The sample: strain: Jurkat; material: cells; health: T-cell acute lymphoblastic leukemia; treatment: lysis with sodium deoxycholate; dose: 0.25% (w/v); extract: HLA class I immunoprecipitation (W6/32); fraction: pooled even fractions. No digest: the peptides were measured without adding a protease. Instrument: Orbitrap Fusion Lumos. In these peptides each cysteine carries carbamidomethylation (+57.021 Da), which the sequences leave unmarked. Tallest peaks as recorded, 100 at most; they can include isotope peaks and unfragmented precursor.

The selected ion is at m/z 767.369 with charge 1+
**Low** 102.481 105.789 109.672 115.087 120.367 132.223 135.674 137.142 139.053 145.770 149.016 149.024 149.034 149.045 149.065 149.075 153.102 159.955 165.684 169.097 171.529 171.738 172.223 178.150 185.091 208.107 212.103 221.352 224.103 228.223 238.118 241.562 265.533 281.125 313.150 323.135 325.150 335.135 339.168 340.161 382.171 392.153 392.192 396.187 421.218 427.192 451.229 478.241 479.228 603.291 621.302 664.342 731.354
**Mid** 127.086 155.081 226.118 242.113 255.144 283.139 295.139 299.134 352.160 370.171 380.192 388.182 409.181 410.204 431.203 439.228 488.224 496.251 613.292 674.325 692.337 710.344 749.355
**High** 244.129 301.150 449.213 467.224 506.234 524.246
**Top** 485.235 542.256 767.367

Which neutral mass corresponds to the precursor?
766.362 Da, the result of (m/z minus 1.00728) times 1.

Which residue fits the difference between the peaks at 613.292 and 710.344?
Peak-to-peak difference 97.052; matches proline (P), residue mass 97.053.

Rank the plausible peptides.
GPAGPSGPAG
Probability: 99%

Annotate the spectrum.
127.086 a(2), 155.081 b(2), 169.097 internal-PA, 185.091 internal-PS, 224.103 internal-GPS-H2O, 226.118 b(3), 242.113 internal-GPS, 244.129 y(3), 255.144 a(4), 283.139 b(4), 299.134 internal-GPSG, 301.150 y(4), 313.150 internal-AGPS, 339.168 internal-PSGP, 370.171 y(5)-H2O, 380.192 b(5), 388.182 y(5), 410.204 internal-PAGPS, 439.228 a(6), 449.213 b(6)-H2O, 467.224 b(6), 485.235 y(6), 496.251 a(7), 506.234 b(7)-H2O, 524.246 b(7), 542.256 y(7), 603.291 b(8)-H2O, 613.292 y(8), 621.302 b(8), 664.342 a(9), 674.325 b(9)-H2O, 692.337 b(9), 710.344 y(9), 749.355 precursor-H2O, 767.367 precursor